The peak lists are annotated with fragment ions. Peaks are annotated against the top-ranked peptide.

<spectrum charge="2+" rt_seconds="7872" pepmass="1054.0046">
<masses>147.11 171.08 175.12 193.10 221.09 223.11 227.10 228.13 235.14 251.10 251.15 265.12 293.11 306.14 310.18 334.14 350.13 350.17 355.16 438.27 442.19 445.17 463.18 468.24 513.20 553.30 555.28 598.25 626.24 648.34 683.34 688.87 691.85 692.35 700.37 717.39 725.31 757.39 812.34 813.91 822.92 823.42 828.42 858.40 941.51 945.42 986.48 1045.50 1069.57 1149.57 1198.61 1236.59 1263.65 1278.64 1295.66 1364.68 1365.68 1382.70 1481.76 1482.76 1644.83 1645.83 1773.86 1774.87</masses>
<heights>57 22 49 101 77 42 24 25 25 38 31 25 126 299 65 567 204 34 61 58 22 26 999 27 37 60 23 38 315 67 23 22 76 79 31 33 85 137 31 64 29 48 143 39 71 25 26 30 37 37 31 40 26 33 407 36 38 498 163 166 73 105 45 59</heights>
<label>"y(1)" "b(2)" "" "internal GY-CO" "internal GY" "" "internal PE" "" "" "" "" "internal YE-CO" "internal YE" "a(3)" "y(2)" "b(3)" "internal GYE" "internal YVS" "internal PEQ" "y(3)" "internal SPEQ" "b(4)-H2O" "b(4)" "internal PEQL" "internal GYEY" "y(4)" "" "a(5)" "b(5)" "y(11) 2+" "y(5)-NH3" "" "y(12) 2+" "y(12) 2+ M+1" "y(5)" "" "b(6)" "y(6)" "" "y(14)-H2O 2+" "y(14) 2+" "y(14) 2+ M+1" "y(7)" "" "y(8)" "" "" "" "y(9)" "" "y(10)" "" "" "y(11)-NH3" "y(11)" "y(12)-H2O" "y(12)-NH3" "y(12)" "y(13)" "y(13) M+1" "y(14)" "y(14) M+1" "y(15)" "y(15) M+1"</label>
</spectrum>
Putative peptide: (+42.01)-AGYEYVSPEQLAGFDKYK
Certainty: almost certain, 99%
Formula: C98H139N21O31; Explained intensity: 91%; Organism: Homo sapiens; Order not shown by the fragments: A1-G2

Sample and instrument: Species in the dataset: Homo sapiens and Mus musculus. Proteins were cut into peptides with trypsin. Measurements were performed with Q Exactive as the instrument.